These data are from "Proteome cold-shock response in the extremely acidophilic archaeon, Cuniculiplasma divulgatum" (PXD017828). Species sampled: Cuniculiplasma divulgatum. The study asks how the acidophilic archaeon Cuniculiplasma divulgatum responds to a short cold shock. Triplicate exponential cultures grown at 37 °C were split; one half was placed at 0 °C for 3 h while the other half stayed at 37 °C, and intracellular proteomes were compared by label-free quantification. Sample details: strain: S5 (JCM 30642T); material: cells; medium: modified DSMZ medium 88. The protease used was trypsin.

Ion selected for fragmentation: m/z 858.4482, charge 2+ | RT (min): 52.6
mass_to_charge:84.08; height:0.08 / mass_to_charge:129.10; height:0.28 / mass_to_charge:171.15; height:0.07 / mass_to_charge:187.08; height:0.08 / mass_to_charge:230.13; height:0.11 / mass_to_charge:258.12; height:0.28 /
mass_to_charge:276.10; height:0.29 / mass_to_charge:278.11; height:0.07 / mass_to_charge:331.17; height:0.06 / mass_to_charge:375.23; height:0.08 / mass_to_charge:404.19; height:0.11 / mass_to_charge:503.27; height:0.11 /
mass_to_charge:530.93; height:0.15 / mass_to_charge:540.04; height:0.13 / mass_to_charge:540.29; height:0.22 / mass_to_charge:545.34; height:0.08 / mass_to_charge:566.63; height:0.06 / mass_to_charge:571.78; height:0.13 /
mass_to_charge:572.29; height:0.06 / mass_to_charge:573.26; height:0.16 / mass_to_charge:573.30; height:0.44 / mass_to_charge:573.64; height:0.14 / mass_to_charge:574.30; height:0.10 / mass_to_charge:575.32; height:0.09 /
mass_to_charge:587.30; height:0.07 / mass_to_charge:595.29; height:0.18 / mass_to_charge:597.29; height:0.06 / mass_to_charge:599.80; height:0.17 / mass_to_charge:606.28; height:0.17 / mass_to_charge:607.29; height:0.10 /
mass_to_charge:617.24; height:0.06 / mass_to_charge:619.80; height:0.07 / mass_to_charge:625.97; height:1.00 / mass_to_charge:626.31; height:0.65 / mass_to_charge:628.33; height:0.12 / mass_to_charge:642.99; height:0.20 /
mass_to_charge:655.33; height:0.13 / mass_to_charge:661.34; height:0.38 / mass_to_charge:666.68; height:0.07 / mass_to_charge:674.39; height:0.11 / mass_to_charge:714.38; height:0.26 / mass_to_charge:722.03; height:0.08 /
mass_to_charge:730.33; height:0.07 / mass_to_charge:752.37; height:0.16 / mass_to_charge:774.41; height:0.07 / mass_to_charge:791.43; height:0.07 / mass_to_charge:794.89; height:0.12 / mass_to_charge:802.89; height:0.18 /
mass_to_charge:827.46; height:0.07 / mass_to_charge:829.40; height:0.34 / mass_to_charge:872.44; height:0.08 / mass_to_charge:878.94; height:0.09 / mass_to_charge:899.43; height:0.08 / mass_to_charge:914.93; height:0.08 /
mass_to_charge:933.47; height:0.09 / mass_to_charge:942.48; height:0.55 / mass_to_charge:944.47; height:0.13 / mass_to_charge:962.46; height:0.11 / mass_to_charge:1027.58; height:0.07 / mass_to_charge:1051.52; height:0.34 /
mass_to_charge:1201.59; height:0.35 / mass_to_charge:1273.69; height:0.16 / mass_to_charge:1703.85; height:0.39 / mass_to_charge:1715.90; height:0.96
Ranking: {"VLDEKDEIISAVKPC[+57.0215]": 0.99}
Chemical formula: C74H126N18O26S
Monoisotopic mass: 1714.8811 Da
Precursor error: +0.4 ppm
Explained intensity: 26%
Backbone bonds with an ion: 8 of 14
Protein: Electron transfer flavoprotein subunit beta (CPM_1873, A0A1N5WPW0)
Protein's organism: Cuniculiplasma divulgatum
Measured neutral mass: 1714.882 Da
Fragment assignments:
276.10,y2
404.19,y3
503.27,y4
574.30,y5
661.34,y6
752.37,y13 2+
774.41,y7
829.40,b7
942.48,b8
1715.90,p